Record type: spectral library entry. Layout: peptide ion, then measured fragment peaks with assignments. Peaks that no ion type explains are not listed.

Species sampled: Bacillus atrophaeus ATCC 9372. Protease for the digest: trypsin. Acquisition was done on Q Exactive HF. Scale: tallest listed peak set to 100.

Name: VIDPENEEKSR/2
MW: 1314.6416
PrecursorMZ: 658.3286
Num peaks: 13
185.1646 63 a2
213.1595 22 b2
328.1852 21 b3
486.2283 9 y8-NH3²⁺
494.7366 100 y8²⁺
519.2833 7 y4
552.2476 34 y9²⁺
608.7911 7 y10²⁺
648.3335 6 y5
762.3718 20 y6
891.4074 8 y7
988.4631 72 y8
1103.4906 41 y9
Confidence: very strong

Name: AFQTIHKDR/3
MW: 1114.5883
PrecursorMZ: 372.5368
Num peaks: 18
84.0814 10 imm(K-NH3)
86.0970 22 imm(L/I)
101.0716 5 imm(Q)
110.0717 6 imm(H)
120.0810 100 imm(F)
175.1192 13 y1
191.1180 30 a2
278.1536 13 y4²⁺
290.1468 4 y2
334.6937 4 y5²⁺
385.2209 4 y6²⁺
418.2401 13 y3
440.2431 17 y7-H2O²⁺
440.7379 29 y7-NH3²⁺
522.7826 7 y8²⁺
555.3014 16 y4
668.3813 5 y5
769.4308 9 y6
Confidence: very strong

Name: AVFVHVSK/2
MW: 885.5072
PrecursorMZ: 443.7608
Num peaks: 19
72.0813 60 imm(V)
84.0812 27 imm(K-NH3)
110.0713 50 imm(H)
120.0807 20 imm(F)
129.1025 23 y1-H2O
130.0862 9 y1-NH3
143.1175 100 a2
147.1125 9 y1
171.1129 21 b2
209.1385 6 int(VH-CO)
237.1342 16 int(VH)
333.2129 9 y3
336.2010 5 int(VHV)
358.7063 13 y6²⁺
384.2005 29 int(FVH)
470.2722 18 y4
483.2704 16 int(VFVH)
569.3379 13 y5
716.4091 16 y6
Confidence: very strong